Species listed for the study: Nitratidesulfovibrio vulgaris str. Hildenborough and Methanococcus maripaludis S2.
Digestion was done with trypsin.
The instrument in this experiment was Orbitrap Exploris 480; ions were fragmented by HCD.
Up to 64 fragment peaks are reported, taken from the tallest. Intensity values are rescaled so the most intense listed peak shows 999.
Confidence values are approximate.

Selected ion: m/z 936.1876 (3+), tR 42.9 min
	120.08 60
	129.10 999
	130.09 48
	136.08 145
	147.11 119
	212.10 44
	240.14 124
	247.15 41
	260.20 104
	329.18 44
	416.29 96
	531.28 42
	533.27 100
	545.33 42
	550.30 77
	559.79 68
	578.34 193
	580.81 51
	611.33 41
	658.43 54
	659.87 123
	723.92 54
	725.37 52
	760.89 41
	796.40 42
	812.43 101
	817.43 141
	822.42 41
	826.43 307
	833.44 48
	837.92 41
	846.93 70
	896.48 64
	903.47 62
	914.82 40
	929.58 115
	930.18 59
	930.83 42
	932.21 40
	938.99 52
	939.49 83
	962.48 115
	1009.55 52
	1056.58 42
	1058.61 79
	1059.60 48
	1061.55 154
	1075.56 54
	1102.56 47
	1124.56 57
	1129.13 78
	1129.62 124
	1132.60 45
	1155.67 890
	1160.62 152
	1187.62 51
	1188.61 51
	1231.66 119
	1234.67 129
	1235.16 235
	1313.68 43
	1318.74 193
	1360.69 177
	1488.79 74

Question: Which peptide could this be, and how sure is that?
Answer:
* [Gln->pyro-Glu]-QVKPNPWEVVAEKYPEGTILEGVIK 90%

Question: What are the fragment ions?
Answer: 147.11: y1 | 260.20: y2 | 416.29: y4 | 545.33: y5 | 929.58: y9 | 1058.61: y10 | 1155.67: y11 | 578.34: y11++ | 1318.74: y12 | 659.87: y12++ | 723.92: y13++ | 1129.13: y20++ | 1234.67: y22++ | 550.30: b5 | 833.44: b7 | 962.48: b8 | 1061.55: b9 | 531.28: b9++ | 1160.62: b10 | 580.81: b10++ | 1231.66: b11 | 1360.69: b12 | 1488.79: b13 | 826.43: b14++ | 939.49: b16++ | 129.10: y1-H2O | 130.09: y1-NH3 | 533.27: b5-NH3 | 817.43: b14-H2O++ | 1187.62: b21-NH3++ | 930.18: p-H2O+++ | 212.10: internal PN | 329.18: internal AEK | 136.08: imm Y | 1235.16: y22++ isotope

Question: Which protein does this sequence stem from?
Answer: Small ribosomal subunit protein bS1 (rpsA, Q726F8, Nitratidesulfovibrio vulgaris), residues 364 to 388.

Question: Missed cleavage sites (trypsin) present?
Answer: The number of missed sites is 1: after K13.

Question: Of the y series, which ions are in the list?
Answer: y1, y2, y4, y5, y9, y10, y11, y12, y13, y20 and y22.